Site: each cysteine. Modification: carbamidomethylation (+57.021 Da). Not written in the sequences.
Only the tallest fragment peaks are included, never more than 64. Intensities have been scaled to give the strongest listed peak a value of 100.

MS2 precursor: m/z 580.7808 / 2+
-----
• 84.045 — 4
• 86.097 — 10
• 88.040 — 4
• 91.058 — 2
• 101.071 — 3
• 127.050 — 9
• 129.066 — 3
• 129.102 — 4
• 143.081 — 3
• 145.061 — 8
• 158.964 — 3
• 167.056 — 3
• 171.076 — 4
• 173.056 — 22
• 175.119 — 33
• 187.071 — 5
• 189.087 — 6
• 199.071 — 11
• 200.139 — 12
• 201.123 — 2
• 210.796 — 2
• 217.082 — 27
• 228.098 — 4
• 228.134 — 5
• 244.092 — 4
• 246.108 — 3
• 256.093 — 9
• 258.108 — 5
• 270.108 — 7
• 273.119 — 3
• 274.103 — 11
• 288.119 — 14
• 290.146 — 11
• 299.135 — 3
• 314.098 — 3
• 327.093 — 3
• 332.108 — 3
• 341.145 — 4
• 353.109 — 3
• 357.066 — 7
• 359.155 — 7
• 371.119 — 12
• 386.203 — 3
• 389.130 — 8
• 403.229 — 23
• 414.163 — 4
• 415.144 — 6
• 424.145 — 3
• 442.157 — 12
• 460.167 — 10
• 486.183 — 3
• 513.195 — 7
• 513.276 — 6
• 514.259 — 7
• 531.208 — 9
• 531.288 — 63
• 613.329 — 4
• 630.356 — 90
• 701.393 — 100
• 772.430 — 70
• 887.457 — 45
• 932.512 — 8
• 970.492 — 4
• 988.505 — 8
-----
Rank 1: MEHTMQQKK
Certainty: 60%
Observed mass: 1159.547 Da
Peak identities:
* 84.045 = immonium E-H2O
* 101.071 = immonium Q
* 129.102 = y1-H2O

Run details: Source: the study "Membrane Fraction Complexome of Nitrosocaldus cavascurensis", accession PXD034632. Species: Candidatus Nitrosocaldus cavascurensis. Conditions of this sample: material: cell membrane fraction; medium: freshwater medium with 1 mM ammonium chloride and 1 mM pyruvate; setting: bioreactor batch culture at 68 °C, pH 7.0; extract: n-dodecyl-beta-D-maltoside solubilized membrane proteins, blue-native PAGE gel bands. Digestion: trypsin. Spectrometer: Q Exactive HF. Processing: isotope clusters collapsed and converted to charge 1; other peaks left as measured.